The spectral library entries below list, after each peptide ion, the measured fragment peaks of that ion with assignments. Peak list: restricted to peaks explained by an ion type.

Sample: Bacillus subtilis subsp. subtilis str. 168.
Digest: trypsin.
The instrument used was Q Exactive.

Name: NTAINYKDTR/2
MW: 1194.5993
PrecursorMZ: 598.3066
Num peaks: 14
175.121 9 y1
188.104 21 a2
198.089 14 b2-H2O
216.099 47 b2
269.126 8 b3-H2O
276.169 100 y2
287.135 22 b3
391.199 5 y3
455.245 11 y7++
519.284 5 y4
541.293 5 y9++
796.398 34 y6
909.488 25 y7
980.521 24 y8
Assignment confidence: firm

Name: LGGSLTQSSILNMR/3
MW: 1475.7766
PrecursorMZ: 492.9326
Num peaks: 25
101.071 22 imm Q
143.118 13 a2
157.061 9 internal SS-H2O
171.113 17 b2
173.129 22 internal SL-CO
175.072 7 internal SS
175.119 23 y1
200.140 7 a3
201.123 11 internal SL
212.102 7 internal TQ-H2O
228.134 29 b3
230.114 10 internal TQ
287.171 7 a4
289.134 10 y2-NH3
297.156 11 b4-H2O
306.159 10 y2
315.167 15 b4
403.174 6 y3-NH3
420.203 43 y3
511.290 6 b6-H2O
533.287 100 y4
646.371 33 y5
733.405 38 y6
813.415 12 b9-H2O
820.436 49 y7
Assignment confidence: firm